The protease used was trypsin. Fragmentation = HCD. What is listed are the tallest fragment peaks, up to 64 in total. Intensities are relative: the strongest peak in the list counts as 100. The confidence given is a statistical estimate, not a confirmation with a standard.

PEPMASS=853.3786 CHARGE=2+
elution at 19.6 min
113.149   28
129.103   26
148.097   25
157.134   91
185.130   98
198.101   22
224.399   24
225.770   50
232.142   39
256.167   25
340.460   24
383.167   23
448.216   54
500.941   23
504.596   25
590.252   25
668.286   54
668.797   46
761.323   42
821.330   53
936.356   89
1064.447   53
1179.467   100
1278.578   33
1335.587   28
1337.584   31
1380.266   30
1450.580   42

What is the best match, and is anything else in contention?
{"ALADGVDKDEEDSEGR": 0.99}

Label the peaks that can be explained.
157.134: a2 | 185.130: b2 | 232.142: y2 | 256.167: b3 | 448.216: y4 | 590.252: y10^2+ | 668.286: y12^2+ | 761.323: y14^2+ | 821.330: y7 | 936.356: y8 | 1064.447: y9 | 1179.467: y10 | 1335.587: y12 | 1450.580: y13

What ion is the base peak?
The ion y10 gives the peak at m/z 1179.467; it corresponds to the last 10 residues (DKDEEDSEGR), charge 1+.

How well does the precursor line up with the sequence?
Computed m/z 853.3792, giving -0.7 ppm error.